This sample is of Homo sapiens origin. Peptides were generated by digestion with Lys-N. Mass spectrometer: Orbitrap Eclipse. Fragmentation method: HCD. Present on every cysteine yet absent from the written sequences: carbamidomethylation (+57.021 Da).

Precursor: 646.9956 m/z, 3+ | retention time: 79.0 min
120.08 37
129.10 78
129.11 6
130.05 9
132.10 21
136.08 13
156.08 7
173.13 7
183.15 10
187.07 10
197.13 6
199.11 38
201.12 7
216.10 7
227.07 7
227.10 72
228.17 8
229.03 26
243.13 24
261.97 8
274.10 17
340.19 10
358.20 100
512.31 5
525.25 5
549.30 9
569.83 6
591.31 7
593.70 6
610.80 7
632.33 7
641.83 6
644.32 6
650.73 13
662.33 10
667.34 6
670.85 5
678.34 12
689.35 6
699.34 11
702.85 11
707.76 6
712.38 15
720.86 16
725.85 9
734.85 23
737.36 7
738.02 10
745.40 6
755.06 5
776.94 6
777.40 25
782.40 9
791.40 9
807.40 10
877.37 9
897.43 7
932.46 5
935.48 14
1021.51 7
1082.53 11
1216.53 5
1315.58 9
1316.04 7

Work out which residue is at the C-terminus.
That is leucine or isoleucine (L/I).

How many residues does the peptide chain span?
Residues: 17.

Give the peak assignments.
[(120.08, "imm. F"), (132.10, "y1"), (228.17, "b2"), (243.13, "y2-H2O"), (274.10, "int(SDA)"), (340.19, "y3-H2O"), (358.20, "y3"), (549.30, "b5"), (641.83, "b11²⁺"), (678.34, "b6"), (699.34, "b12²⁺"), (725.85, "b13-H2O²⁺"), (734.85, "b13²⁺"), (782.40, "b14-H2O²⁺"), (791.40, "b14²⁺"), (807.40, "b7"), (897.43, "y16-NH3²⁺"), (935.48, "b8"), (1082.53, "b9")]

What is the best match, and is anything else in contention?
- KVSSFEEKM(+15.99)ISDAIPEL, probability 0.99